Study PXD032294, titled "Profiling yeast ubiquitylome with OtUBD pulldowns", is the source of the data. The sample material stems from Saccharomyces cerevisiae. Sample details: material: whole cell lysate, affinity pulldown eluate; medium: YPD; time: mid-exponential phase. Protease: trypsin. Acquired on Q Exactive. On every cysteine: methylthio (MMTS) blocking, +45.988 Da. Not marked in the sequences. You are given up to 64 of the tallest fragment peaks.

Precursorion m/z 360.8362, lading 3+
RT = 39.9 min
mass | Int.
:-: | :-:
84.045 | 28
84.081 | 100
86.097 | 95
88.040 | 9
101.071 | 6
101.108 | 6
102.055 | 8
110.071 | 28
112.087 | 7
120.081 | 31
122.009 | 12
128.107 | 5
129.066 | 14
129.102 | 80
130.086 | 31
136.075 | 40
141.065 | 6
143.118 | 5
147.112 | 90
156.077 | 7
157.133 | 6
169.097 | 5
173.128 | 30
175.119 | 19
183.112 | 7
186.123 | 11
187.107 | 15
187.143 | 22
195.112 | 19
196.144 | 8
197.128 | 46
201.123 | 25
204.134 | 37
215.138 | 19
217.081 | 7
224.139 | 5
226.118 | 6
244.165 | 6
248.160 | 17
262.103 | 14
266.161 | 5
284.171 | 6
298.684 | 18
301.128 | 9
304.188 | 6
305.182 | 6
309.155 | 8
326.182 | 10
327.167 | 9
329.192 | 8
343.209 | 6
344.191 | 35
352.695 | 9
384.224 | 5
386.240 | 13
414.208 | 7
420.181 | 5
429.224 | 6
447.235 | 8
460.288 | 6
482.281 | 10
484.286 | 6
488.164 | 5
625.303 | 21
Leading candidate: QLCDKYHK (0.98)
Chemical formula: C46H73N13O13S2; Precursor mass error: -2.3 ppm; Cleavages seen: 4 of 7; Protein: Methionine--tRNA ligase, cytoplasmic (MES1, P00958); Precursor neutral mass: 1079.487 Da; Order not shown by the fragments: Q1-L2, C3-K5
Peak labels:
147.11 y1 +K
284.17 y2 +H
447.24 y3 +Y
420.18 y6²⁺ +CDK
129.10 y1-H2O
130.09 y1-NH3
266.16 y2-H2O
429.22 y3-H2O
224.14 b2-H2O
488.16 b4-H2O
101.07 a1
84.05 immonium Q-NH3
84.08 immonium K-NH3
86.10 immonium L/I
88.04 immonium D
101.11 immonium K
110.07 immonium H
136.08 immonium Y